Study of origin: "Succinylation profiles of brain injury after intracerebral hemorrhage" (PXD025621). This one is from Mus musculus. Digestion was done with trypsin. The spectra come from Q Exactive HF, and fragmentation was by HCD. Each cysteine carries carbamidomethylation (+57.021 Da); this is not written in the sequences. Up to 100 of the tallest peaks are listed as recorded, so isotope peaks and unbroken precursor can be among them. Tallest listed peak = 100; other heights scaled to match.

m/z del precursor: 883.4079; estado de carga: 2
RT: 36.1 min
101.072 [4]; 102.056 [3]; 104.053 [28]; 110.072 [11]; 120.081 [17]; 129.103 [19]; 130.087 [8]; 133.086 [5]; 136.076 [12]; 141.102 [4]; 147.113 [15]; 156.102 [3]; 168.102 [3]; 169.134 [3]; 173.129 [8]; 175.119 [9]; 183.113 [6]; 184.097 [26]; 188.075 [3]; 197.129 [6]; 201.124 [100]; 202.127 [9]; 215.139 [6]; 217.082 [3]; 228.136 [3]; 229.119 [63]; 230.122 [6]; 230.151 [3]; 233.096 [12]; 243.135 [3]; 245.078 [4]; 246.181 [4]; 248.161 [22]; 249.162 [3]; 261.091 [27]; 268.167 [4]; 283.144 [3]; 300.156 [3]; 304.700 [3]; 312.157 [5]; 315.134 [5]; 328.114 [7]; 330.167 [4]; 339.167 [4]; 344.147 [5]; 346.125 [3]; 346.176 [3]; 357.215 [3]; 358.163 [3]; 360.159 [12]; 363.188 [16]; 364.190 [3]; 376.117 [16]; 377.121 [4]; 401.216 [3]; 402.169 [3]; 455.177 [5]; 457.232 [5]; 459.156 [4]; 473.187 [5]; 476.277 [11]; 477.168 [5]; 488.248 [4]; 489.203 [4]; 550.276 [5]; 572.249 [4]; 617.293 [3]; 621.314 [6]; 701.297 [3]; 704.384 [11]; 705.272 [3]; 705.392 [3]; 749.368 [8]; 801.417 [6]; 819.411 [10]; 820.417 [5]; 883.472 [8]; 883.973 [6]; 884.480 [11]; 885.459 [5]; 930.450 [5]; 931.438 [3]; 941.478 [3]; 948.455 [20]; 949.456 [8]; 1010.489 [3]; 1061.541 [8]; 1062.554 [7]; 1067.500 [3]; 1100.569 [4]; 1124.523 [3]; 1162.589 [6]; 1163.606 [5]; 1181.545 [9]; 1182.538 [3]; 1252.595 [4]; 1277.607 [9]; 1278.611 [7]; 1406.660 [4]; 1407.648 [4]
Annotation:
y1	147.113
y2	248.161
y3	363.188
y4	476.277
y5	704.384
y6	819.411
y7	948.455
y8	1061.541
y9	1162.589
y10	1277.607
y11	1406.660
b2	229.119
b3	360.159
b4	489.203
b6	705.272
y1-H2O	129.103
y1-NH3	130.087
y2-H2O	230.151
y7-H2O	930.450
a2	201.124
TI-H2O internal	197.129
TI internal	215.139
DT internal	217.082
ME-CO internal	233.096
IE internal	243.135
ED internal	245.078
ME internal	261.091
DTI-H2O internal	312.157
EDT-H2O internal	328.114
DTI internal	330.167
DK[Succinyl] internal	344.147
EDT internal	346.125
IED internal	358.163
MED internal	376.117
EDK[Succinyl]-H2O internal	455.177
DK[Succinyl]L internal	457.232
EDK[Succinyl] internal	473.187
MEDT internal	477.168
immonium E	102.056
immonium M	104.053
a2 M+1	202.127
b2 M+1	230.122
y2 M+1	249.162
y3 M+1	364.190
MED internal M+1	377.121
y5 M+1	705.392
y6 M+1	820.417
y7 M+1	949.456
y10 M+1	1278.611
Leading candidate: DIMEDTIEDK[Succinyl]LDTK
Match probability: 0.99
PTMs: succinylation on K10
Formula: C73H120N16O32S
Monoisotopic mass: 1764.7975 Da
Precursor error: +2.1 ppm
Intensity explained: 67%
Bonds covered: 12 of 13
Organism: Mus musculus
Measured neutral mass: 1764.801 Da
Stretches of unproven order: D1-I2